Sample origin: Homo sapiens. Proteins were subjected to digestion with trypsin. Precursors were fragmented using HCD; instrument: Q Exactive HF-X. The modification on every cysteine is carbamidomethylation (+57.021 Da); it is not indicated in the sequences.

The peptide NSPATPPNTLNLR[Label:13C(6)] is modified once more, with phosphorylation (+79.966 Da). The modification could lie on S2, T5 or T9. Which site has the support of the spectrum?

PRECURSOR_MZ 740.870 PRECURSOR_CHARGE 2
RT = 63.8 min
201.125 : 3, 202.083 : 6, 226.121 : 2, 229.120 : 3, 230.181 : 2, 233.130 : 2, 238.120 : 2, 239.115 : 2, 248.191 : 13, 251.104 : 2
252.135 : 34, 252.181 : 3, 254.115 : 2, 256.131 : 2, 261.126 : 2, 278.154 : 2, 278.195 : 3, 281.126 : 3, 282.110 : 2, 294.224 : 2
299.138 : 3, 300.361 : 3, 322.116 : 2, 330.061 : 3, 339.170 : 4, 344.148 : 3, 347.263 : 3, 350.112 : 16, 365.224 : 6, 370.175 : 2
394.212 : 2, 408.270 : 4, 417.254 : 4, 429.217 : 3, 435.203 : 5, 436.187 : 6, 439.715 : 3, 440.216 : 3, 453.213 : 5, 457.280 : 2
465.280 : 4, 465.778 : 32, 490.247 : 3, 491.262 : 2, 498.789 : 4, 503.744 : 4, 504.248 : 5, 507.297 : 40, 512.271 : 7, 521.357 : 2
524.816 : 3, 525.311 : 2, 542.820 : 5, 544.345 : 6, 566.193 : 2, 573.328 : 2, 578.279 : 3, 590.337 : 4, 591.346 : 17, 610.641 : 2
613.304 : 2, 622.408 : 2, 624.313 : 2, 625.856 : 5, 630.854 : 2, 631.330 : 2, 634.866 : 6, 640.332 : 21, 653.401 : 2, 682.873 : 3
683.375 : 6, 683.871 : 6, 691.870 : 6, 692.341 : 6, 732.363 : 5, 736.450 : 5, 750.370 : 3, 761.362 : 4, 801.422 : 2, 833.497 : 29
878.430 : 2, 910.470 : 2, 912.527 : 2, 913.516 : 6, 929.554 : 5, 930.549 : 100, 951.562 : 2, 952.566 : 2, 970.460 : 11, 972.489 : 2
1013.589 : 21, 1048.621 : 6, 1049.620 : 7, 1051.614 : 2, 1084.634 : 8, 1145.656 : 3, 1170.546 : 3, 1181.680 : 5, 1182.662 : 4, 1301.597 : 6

The ion evidence from b2 at 202.083, b3 at 299.138 and y11++ at 640.332 matches a modified T5 and not a modification on S2. T5, not T9, is consistent with y8++ at 465.778, y7 at 833.497 and y8 at 930.549. The modification resides on T5; written in full, NSPAT[Phospho]PPNTLNLR[Label:13C(6)].

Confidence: 0.99
Annotation:
202.083 → b2
238.120 → int. SPA-H2O
256.131 → int. SPA
281.126 → b3-H2O
282.110 → b3-NH3
294.224 → y2
299.138 → b3
350.112 → int. PAT[Phospho]
370.175 → b4
408.270 → y3
417.254 → y7++
453.213 → b5-H3PO4
465.778 → y8++
507.297 → y9-H3PO4++
521.357 → y4
542.820 → y10-H3PO4++
591.346 → y11-H3PO4++
622.408 → y5
631.330 → y11-H2O++
634.866 → y12-H3PO4++
640.332 → y11++
691.870 → prec-H3PO4++
732.363 → prec-NH3++
736.450 → y6
761.362 → b8-H3PO4
833.497 → y7
912.527 → y8-H2O
913.516 → y8-NH3
930.549 → y8
1013.589 → y9-H3PO4
1084.634 → y10-H3PO4
1181.680 → y11-H3PO4